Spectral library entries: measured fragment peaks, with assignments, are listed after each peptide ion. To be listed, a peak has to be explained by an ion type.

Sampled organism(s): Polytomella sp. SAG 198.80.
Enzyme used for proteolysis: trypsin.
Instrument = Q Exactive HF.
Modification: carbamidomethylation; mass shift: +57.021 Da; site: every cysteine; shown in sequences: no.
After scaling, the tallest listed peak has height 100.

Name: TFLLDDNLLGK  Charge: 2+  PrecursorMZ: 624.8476
120.081	8	imm F
204.134	6	y2
221.128	52	a2
249.123	25	b2
317.219	7	y3
345.105	7	internal DDN
362.208	6	b3
398.237	6	internal NLLG
458.188	13	internal LDDN
544.346	6	y5
659.375	16	y6
774.398	47	y7
887.486	100	y8
1000.568	61	y9
1129.623	37	y10-H2O
How sure: very strong, 99%

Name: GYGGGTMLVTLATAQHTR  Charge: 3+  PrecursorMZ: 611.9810
110.071	3	imm H
136.075	13	imm Y
175.119	4	y1
187.144	2	internal TL-CO
193.097	17	a2
197.128	1	internal TL-H2O
201.123	3	internal VT
215.138	2	internal TL
217.136	2	internal ML-CO
221.092	2	b2
245.130	2	internal ML
276.169	1	y2
413.225	2	y3
475.200	3	b6-H2O
541.285	6	y4
606.231	3	b7-H2O
713.368	28	y6
767.378	6	y7-NH3
784.403	50	y7
897.493	32	y8
998.534	100	y9
1097.598	59	y10
1210.684	32	y11
How sure: very strong, 99%